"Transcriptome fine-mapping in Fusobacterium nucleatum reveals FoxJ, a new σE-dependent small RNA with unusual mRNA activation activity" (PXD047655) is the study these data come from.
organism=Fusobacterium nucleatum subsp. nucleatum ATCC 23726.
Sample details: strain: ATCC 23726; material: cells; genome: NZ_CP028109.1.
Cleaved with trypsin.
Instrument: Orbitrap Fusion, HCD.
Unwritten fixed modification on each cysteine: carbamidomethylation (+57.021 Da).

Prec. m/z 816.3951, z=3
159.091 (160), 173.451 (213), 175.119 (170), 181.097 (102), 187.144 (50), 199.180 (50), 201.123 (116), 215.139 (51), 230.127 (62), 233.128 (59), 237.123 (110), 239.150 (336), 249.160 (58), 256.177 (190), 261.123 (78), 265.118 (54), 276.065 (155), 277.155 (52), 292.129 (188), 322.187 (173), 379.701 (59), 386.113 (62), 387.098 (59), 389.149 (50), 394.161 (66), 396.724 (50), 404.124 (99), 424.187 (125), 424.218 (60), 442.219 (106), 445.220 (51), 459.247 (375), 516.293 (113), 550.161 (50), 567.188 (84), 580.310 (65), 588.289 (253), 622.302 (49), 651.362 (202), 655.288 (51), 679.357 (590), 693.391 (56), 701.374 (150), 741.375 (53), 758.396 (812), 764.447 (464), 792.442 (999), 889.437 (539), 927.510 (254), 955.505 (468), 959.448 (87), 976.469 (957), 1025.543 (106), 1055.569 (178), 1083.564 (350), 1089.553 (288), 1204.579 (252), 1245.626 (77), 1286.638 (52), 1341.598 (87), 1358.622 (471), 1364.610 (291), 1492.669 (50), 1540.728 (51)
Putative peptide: VRPYYIYQCDLSMGLEHFR (prob. 99%)
Modified residues: only the fixed ones | Calculated monoisotopic mass: 2446.1562 Da | Precursor mass error: +3.0 ppm | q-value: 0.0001 | Protein's organism: Fusobacterium nucleatum
Ions assigned: 792.44 [b6+], 976.47 [y8+], 758.40 [y6+], 679.36 [b5+], 889.44 [y7+], 1358.62 [b10+], 955.51 [b7+], 764.45 [a6+], 459.25 [y3+], 1083.56 [b8+], 239.15 [b2-NH3+], 1364.61 [y11+], 1089.55 [y9+], 927.51 [a7+], 588.29 [y4+], 1204.58 [y10+], 651.36 [a5+], 256.18 [b2+], 292.13 [int YQ], 1055.57 [a8+], 322.19 [y2+], 175.12 [y1+], 276.07 [int CD], 701.37 [y5+], 424.19 [int PYY], 201.12 [int LS], 516.29 [b4+], 442.22 [y3-NH3+], 404.12 [int QCD], 1341.60 [b10-NH3+], 959.45 [y8-NH3+], 567.19 [int YQCD], 261.12 [int PY], 230.13 [y3++], 233.13 [int PY-CO], 379.70 [y6++], 249.16 [int YI-CO], 741.38 [y6-NH3+], 277.16 [int YI], 445.22 [y7++], 1540.73 [b12-H2O+], 389.15 [int CDL], 396.72 [b6++], 1492.67 [y12+], 622.30 [b9++]